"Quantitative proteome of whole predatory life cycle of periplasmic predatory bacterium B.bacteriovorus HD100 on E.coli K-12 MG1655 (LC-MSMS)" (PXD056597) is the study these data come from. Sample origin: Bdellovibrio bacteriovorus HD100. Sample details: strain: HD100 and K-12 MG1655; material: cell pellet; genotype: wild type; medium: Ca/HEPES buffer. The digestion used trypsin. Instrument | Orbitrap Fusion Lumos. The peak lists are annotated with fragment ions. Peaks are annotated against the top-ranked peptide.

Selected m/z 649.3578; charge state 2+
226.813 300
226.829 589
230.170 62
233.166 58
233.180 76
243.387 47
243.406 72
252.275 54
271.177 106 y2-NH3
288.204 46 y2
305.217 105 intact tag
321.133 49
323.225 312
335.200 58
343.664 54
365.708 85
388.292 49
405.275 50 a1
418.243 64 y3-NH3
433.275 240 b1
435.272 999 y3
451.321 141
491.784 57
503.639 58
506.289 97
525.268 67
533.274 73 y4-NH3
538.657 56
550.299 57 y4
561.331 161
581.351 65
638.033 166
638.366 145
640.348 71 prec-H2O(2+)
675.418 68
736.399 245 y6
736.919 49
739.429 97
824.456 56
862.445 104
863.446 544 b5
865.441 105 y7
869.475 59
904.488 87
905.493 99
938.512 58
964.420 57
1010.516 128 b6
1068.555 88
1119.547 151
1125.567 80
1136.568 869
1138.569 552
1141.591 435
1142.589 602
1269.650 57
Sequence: (+304.21)-QESVDFLR
P(correct): 98%
Formula: C51[13C]7H93N13[15N]2O18; Monoisotopic mass: 1296.6999 Da; Error: +0.9 ppm; Bond coverage: 5 of 7; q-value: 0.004; Species: Bdellovibrio bacteriovorus; Observed mass: 1296.701 Da